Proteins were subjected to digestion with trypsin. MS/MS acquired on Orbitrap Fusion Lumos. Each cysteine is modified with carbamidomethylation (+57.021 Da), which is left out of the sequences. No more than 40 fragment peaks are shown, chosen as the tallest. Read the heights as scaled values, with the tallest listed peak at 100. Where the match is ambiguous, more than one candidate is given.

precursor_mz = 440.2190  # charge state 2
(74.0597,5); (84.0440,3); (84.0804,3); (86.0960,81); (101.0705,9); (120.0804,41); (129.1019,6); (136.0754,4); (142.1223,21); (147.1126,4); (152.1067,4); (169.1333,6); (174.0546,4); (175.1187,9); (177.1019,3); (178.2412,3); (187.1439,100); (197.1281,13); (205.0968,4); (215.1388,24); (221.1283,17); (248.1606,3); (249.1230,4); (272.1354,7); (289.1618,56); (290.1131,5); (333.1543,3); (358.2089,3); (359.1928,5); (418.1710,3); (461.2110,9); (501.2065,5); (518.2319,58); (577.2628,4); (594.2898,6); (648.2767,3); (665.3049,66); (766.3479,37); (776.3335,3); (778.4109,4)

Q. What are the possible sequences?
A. ITFGGDNR
Assignment confidence: 99%

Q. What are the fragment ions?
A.
187.1439 → a2
86.0960 → immonium L/I
665.3049 → y6
518.2319 → y5
289.1618 → y2
120.0804 → immonium F
766.3479 → y7
215.1388 → b2
221.1283 → int TF-CO
197.1281 → b2-H2O
175.1187 → y1
461.2110 → y4
272.1354 → y2-NH3
74.0597 → immonium T
501.2065 → y5-NH3
205.0968 → int FG
249.1230 → int TF
177.1019 → int FG-CO
648.2767 → y6-NH3
333.1543 → y6²⁺

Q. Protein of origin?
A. Type IX secretion system protein PorV domain-containing protein (CTM53_03935, A0A2G9IGI5), residues 218 to 225 (other genes whose proteins hold it: 9).

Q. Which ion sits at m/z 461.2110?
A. Peak m/z 461.2110 -> y4: the last 4 residues (GDNR), charge 1+.

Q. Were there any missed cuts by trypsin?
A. No missed sites.

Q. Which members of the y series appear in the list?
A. y1, y2, y4, y5, y6 and y7.